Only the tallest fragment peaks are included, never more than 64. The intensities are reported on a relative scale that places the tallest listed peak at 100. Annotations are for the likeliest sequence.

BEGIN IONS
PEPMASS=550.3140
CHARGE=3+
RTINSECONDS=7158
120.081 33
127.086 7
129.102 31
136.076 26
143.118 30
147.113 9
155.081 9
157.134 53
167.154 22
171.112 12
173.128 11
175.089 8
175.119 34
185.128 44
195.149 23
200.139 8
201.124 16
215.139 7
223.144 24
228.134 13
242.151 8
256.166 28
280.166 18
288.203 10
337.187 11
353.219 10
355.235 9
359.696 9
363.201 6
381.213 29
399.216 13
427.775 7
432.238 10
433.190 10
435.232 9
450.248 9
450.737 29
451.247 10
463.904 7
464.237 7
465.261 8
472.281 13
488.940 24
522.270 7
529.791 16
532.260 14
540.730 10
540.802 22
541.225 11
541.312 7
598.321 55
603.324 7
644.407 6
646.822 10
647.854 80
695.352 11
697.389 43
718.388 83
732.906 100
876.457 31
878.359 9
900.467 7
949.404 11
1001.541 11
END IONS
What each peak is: 175.119 y1 +R; 472.281 y8++; 529.791 y9++ +D; 598.321 y10++ +H; 647.854 y11++ +V; 697.389 y12++ +V; 465.261 y12+++; 732.906 y13++ +A; 488.940 y13+++; 185.128 b2 +AL; 256.166 b3 +A; 355.235 b4 +V; 157.134 a2; 127.086 int. PG-CO; 143.118 int. AV-CO; 155.081 int. PG; 171.112 int. AV; 120.081 immonium F
Leading candidate: ALAVVHDTFRPIPGR (0.99)
Formula: C75H121N23O19 | Calculated monoisotopic mass: 1647.9209 Da | Error: -0.4 ppm | Explained intensity: 47% | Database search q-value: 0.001 | Observed mass: 1647.920 Da | Residues the ladder does not order: A1-L2, T8-G14

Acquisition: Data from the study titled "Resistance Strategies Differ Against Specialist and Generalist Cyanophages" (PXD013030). The sample: organism: Synechococcus; treatment: uninfected. For digestion, trypsin was used. Note that the data were acquired on Q Exactive with HCD fragmentation.